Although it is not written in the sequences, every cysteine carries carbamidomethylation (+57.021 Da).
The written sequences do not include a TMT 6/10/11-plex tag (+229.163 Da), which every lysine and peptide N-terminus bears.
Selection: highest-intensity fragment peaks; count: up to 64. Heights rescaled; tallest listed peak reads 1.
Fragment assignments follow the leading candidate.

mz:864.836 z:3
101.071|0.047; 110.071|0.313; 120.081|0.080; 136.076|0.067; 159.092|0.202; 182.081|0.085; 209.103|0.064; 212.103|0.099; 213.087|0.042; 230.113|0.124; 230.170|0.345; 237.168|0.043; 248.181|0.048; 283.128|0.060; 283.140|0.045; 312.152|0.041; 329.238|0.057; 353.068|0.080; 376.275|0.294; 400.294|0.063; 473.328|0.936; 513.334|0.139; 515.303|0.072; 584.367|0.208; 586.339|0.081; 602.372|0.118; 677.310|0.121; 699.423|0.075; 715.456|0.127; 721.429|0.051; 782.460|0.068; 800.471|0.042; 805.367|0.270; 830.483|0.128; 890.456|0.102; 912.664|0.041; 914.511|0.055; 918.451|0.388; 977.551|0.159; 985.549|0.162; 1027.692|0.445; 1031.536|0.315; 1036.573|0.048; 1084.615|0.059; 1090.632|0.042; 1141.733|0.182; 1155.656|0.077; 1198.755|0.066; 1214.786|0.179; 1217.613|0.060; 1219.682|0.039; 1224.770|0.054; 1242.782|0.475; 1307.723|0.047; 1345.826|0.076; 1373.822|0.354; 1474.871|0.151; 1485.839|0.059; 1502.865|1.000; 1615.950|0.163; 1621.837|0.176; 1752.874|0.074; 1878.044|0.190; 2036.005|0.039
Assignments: y1 +K at 376.28, y2 +P at 473.33, y2^2 at 237.17, y3 +E at 602.37, y4 +I at 715.46, y5 +D at 830.48, y6 +F at 977.55, y7 +I at 1090.63, y8 +E at 1219.68, b1 +V at 329.24, b3^2 +KL at 400.29, b4 +L at 912.66, b5 +D at 1027.69, b6 +N at 1141.73, b7 +T at 1242.78, b8 +M at 1373.82, b9 +E at 1502.87, b10 +I at 1615.95, b12 +FD at 1878.04, b7-18 at 1224.77, b9-17 at 1485.84, a7 at 1214.79, a8 at 1345.83, a9 at 1474.87, imm F at 120.08, cleaved tag at 230.17
Putative IDs: {"VKLLDNTMEIFDIEPK": "99%"}
Modifications: only the fixed ones; Monoisotopic mass: 2591.4853 Da; Intensity explained: 59%; Source protein: FERM, ARHGEF and pleckstrin domain-containing protein 2 (FARP2, O94887); Location: 48-63; Organism: Homo sapiens

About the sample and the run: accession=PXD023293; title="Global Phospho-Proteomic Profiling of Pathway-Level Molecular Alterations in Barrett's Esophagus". The sample under study is from Homo sapiens. Sample conditions: material: esophageal biopsy; multiplexed: Barrett's esophagus, paired adjacent normal and non-Barrett's control biopsies. Protease for the digest: trypsin. Source instrument: Q Exactive HF-X. The peak lists were processed by MaxQuant, which moves fragments of known charge to their 1+ m/z.